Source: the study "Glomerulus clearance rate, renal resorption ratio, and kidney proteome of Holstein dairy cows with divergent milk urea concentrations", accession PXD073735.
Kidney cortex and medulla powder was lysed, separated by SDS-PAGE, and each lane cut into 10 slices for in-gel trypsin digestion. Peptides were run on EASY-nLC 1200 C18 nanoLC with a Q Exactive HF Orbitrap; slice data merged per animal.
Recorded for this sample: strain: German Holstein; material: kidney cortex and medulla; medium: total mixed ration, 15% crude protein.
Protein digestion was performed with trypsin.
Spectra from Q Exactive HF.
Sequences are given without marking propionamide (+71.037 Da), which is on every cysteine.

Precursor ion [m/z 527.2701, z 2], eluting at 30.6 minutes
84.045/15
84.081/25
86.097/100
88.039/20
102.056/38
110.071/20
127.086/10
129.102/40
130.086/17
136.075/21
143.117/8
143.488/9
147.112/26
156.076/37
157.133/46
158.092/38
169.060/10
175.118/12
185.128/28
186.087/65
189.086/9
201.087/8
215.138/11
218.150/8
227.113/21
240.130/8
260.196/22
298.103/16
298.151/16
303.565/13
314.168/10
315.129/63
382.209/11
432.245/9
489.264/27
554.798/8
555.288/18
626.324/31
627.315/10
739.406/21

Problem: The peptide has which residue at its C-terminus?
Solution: Histidine (H)

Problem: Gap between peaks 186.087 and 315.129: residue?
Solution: Gap 129.042: glutamate (E), residue mass 129.043.

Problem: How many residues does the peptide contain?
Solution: Number of residues: 11.

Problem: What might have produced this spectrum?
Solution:
  NAEIAGSIAAH (99%)

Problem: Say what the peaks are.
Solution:
imm E-18	84.045
imm L/I	86.097
imm E	102.056
imm H	110.071
y1	156.076
internal-IA-28	157.133
a2	158.092
b2-17	169.060
internal-IA	185.128
b2	186.087
internal-AE	201.087
y2	227.113
b3-17	298.103
y3	298.151
internal-AEI	314.168
b3	315.129
y6	555.288
y7	626.324
y8	739.406

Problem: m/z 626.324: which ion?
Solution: The peak at m/z 626.324 is assigned to y7, which represents the last 7 residues (AGSIAAH), charge 1+.

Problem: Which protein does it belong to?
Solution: Protein SCO1 homolog, mitochondrial (SCO1, A1A4J8), residues 287 to 297.